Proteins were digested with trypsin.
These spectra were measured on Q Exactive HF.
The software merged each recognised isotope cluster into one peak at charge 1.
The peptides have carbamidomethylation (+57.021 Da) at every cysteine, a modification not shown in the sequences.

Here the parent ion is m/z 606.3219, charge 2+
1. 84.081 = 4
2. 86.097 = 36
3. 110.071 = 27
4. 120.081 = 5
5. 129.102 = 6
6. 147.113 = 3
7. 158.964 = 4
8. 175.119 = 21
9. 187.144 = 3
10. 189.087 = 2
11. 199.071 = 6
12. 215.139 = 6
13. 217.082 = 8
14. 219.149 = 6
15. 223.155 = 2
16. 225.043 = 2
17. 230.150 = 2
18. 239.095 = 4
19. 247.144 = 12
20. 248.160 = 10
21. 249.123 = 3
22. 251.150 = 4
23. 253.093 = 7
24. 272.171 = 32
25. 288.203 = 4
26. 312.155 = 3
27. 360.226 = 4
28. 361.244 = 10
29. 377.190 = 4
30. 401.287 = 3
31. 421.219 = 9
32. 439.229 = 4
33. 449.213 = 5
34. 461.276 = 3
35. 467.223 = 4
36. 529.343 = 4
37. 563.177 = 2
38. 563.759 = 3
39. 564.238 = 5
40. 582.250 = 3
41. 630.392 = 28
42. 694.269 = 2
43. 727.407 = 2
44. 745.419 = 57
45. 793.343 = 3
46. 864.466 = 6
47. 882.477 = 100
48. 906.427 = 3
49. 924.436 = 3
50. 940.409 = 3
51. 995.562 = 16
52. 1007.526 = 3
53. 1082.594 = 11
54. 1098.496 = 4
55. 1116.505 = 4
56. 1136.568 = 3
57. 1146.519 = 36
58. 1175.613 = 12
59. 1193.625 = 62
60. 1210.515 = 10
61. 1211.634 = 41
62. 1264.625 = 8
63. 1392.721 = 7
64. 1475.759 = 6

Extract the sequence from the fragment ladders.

The precursor, m/z 606.3219 with charge state 2+, has neutral mass 1210.629 Da.

y ions, from the C-terminus, starting at water plus a proton (19.018):
y1 175.119: +156.101 = R
y2 288.203: +113.084 = L/I
y3 401.287: +113.084 = L/I
y4 529.343: +128.056 = Q
y5 630.392: +101.049 = T
y6 745.419: +115.027 = D
y7 882.477: +137.058 = H
y8 995.562: +113.085 = L/I
y9 1082.594: +87.032 = S
Delta (MH+ - last y): 129.04 = E

b series (read from the N-terminus; start 1.007, a proton):
b2 217.082: +216.075 = perhaps D + T, or E + S (order unknown)
b4 467.223: +250.141 = perhaps H + L/I (order unknown)
b5 582.250: +115.027 = D
b ion 924.436: +342.186 = perhaps R + W (order unknown)
Delta mass, final b ion to full peptide (MH+ minus water): 269.19 = perhaps L/I + R (order unknown)

The matched peptide reads ESLHDTQLIR and has a calculated mass of 1210.631 Da. The masses do not tell L from I, so that choice is not read from the ladders.

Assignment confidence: 99%
Peak annotations: Imm-L/I at 86.097; Imm-H at 110.071; y1 at 175.119; a2 at 189.087; b2-H2O at 199.071; b2 at 217.082; LH-CO internal at 223.155; LH internal at 251.150; HD internal at 253.093; y2 at 288.203; b3-H2O at 312.155; y3 at 401.287; a4 at 439.229; b4-H2O at 449.213; b4 at 467.223; y4 at 529.343; b5-H2O at 564.238; b5 at 582.250; y5 at 630.392; y6-H2O at 727.407; y6 at 745.419; b7-H2O at 793.343; y7-H2O at 864.466; y7 at 882.477; b8-H2O at 906.427; b8 at 924.436; y8 at 995.562; y9 at 1082.594; parent at 1211.634